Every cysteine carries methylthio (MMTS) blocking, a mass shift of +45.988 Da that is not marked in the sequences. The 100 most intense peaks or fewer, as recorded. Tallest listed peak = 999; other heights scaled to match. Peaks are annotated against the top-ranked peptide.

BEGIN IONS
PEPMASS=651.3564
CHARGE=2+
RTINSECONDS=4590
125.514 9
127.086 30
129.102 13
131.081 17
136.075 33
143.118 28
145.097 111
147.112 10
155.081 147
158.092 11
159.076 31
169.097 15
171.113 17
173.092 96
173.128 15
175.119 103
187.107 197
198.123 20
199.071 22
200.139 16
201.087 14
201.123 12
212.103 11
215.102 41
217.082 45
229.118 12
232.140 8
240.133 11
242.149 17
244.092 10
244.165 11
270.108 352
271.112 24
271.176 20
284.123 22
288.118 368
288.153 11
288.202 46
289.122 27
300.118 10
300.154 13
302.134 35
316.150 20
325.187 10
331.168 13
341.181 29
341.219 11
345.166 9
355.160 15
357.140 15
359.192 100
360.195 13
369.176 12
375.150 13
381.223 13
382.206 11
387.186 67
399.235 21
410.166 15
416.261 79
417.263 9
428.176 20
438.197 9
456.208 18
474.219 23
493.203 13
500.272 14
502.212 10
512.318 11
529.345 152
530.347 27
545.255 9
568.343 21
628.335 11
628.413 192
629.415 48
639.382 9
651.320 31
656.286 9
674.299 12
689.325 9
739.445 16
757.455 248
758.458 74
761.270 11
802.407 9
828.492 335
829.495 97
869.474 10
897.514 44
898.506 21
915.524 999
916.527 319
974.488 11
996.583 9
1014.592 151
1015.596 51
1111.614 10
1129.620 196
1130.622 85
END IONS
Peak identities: 175.119 y1 +R, 288.202 y2 +I, 416.261 y3 +Q, 529.345 y4 +L, 628.413 y5 +V, 757.455 y6 +E, 828.492 y7 +A, 915.524 y8 +S, 1014.592 y9 +V, 1129.620 y10 +D, 173.092 b2 +AT, 288.118 b3 +D, 387.186 b4 +V, 474.219 b5 +S, 545.255 b6 +A, 674.299 b7 +E, 158.092 y1-17, 271.176 y2-17, 399.235 y3-17, 512.318 y4-17, 739.445 y6-18, 897.514 y8-18, 898.506 y8-17, 996.583 y9-18, 1111.614 y10-18, 155.081 b2-18, 270.108 b3-18, 369.176 b4-18, 456.208 b5-18, 656.286 b7-18, 145.097 a2, 359.192 a4, 131.081 internal-SA-28, 159.076 internal-SA, 169.097 internal-VS-18, 187.107 internal-VS, 199.071 internal-TD-18, 201.087 internal-AE, 201.123 internal-EV-28, 215.102 internal-DV, 217.082 internal-TD, 229.118 internal-EV, 242.149 internal-LQ, 284.123 internal-DVS-18, 300.154 internal-AEV, 302.134 internal-DVS, 316.150 internal-TDV, 341.219 internal-VLQ, 271.112 b3-18 M+1, 289.122 b3 M+1, 360.195 a4 M+1, 417.263 y3 M+1, 530.347 y4 M+1, 629.415 y5 M+1, 758.458 y6 M+1, 829.495 y7 M+1, 916.527 y8 M+1, 1015.596 y9 M+1, 1130.622 y10 M+1
Best match: ATDVSAEVLQIR, 99%
Molecular formula: C55H96N16O20 | Calculated mass: 1300.6987 Da | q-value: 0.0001 | Residues whose order the peaks leave open: A1-T2

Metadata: The sample analysed here came from Marchantia polymorpha. Peptides were produced with trypsin as the protease. Instrument: Orbitrap Exploris 480 (fragmentation by HCD).